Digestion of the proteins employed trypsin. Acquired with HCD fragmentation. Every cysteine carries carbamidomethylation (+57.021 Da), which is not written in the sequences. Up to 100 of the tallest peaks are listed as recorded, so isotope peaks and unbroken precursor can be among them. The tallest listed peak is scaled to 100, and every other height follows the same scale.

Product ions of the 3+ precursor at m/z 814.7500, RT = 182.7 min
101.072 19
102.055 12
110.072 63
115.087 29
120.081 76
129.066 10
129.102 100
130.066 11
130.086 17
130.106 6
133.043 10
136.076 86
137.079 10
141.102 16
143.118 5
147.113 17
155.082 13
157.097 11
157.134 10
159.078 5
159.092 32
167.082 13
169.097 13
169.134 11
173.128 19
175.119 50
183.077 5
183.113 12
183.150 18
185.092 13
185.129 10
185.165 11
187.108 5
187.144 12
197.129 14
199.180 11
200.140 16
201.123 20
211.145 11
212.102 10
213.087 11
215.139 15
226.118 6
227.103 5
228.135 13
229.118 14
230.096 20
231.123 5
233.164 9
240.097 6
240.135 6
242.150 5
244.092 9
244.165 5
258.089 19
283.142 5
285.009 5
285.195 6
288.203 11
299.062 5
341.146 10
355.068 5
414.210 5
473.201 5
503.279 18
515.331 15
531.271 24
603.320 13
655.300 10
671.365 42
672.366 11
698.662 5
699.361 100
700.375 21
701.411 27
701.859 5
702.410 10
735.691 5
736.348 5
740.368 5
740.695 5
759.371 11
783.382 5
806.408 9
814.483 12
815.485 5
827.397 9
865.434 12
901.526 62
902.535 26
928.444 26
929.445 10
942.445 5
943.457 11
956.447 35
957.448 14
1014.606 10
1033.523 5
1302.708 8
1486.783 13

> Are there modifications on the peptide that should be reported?
No.

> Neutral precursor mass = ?
2441.228 Da, the result of (m/z minus 1.00728) times 3.

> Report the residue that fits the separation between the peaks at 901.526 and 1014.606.
Spacing 113.080 -> leucine or isoleucine (L/I), residue mass 113.084.

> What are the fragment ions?
175.119: y1 +R | 288.203: y2 +L | 515.331: y4 +NI | 701.411: y5 +W | 901.526: y7 +SL | 1014.606: y8 +I | 1302.708: y11 +SSN | 531.271: b4 | 699.361: b6 +PA | 956.447: b8 +PC | 503.279: a4 | 671.365: a6 | 928.444: a8 | 473.201: internal PSSSN | 133.043: immonium C(cam) | 159.092: immonium W | 672.366: a6+i | 702.410: y5+i | 902.535: y7+i | 929.445: a8+i | 957.448: b8+i

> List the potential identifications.
RTCLPAPCPSSSNISLWNILR
Confidence in the match: very high

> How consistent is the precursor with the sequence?
Calc. m/z 814.7509, error -1.1 ppm.

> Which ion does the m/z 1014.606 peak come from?
The peak at m/z 1014.606 is the ion y8, which here means the last 8 residues (ISLWNILR), charge 1+.